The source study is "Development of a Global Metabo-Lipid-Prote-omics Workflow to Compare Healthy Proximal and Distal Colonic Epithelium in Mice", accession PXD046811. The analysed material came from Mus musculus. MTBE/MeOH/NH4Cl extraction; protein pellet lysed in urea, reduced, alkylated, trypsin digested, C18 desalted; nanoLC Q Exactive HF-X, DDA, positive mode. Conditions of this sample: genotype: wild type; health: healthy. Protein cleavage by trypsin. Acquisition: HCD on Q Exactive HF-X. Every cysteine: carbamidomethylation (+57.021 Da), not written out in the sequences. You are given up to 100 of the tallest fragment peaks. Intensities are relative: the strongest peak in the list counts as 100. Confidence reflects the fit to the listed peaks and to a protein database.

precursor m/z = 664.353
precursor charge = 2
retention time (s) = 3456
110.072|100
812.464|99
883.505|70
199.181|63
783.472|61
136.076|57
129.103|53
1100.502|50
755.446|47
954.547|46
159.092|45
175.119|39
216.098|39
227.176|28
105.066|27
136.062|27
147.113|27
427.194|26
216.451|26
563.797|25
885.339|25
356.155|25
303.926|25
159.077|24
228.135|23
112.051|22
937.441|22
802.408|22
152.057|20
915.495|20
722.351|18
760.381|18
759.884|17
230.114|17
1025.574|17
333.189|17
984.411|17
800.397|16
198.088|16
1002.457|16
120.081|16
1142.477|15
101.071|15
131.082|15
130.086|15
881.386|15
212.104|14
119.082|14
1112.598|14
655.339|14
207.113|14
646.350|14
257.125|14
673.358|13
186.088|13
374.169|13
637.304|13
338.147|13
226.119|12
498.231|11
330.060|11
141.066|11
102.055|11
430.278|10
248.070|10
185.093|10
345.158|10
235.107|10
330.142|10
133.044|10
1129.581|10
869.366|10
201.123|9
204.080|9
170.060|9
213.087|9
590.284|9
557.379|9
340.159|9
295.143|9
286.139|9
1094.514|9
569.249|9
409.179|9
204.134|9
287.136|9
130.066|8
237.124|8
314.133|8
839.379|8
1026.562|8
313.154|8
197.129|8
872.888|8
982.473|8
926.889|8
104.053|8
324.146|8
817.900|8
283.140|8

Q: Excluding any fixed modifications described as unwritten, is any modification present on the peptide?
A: No, none to report.

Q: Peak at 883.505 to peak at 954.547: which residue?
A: Here the gap is 71.042, a match for alanine (A) with its residue mass of 71.037.

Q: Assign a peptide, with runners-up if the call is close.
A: {"SAGSAAAGPVEAAIR": "firm"}

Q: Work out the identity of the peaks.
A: 175.119 -> y(1); 430.278 -> y(4); 755.446 -> y(7); 812.464 -> y(8); 883.505 -> y(9); 954.547 -> y(10); 1025.574 -> y(11); 1112.598 -> y(12); 159.077 -> b(2); 216.098 -> b(3); 374.169 -> b(5); 141.066 -> b(2)-H2O; 198.088 -> b(3)-H2O; 356.155 -> b(5)-H2O; 427.194 -> b(6)-H2O; 498.231 -> b(7)-H2O; 131.082 -> a(2); 655.339 -> prec-H2O 2+; 212.104 -> internal-SAA-H2O; 226.119 -> internal-AGP; 230.114 -> internal-SAA; 287.136 -> internal-AGSA; 102.055 -> immonium E

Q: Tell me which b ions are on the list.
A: b2, b3 and b5.

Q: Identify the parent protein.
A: BolA-like protein 1 (Bola1, Q9D8S9), residues 23 to 37.

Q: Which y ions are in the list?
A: y1, y4, y7, y8, y9, y10, y11 and y12.